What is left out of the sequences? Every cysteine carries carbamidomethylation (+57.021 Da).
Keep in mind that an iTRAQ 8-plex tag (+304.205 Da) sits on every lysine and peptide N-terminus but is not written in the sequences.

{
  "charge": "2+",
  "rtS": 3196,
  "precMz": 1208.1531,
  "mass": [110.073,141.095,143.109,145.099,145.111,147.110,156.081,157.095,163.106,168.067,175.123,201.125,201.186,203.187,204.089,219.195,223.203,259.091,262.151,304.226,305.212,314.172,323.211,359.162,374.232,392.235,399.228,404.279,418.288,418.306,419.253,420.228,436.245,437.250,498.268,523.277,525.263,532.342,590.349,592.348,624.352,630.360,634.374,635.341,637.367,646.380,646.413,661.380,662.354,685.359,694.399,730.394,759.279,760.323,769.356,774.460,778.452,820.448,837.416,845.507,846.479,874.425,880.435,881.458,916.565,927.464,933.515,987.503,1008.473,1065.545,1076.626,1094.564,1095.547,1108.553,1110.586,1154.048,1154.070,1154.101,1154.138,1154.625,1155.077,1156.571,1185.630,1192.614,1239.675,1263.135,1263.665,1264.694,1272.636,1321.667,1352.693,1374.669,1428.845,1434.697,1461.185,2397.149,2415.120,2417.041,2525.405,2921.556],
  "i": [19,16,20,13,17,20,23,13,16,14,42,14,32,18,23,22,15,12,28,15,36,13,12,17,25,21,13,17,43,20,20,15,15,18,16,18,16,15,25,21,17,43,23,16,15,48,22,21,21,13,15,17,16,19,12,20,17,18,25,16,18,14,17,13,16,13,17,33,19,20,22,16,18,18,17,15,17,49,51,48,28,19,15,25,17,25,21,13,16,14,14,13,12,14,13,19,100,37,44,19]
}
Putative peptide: NLNPEDIDQLIAISGMVIR (90%)
Formula: C98[13C]7H179N28[15N]O33S
Theoretical neutral mass: 2414.3146 Da
Mass error: -9.5 ppm
Explained intensity: 11%
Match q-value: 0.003
Protein match: DNA replication licensing factor MCM4 (MCM4, A0ABI7XUZ6)
Residues: 289-307
Precursor neutral mass: 2414.292 Da
Residues whose order the peaks leave open: P4-D6, I7-I11, A12-I13, S14-R19
Assigned peaks:
305.212: cleaved tag
419.253: b1
532.342: b2
592.348: y11-NH3 2+
646.380: b3
662.354: y6
846.479: y8
987.503: b6
1428.845: y13

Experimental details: Organism of origin: Felis catus. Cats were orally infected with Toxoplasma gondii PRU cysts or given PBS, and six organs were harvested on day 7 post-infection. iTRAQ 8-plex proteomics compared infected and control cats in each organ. The protease here was trypsin. The instrument in this experiment was TripleTOF 5600.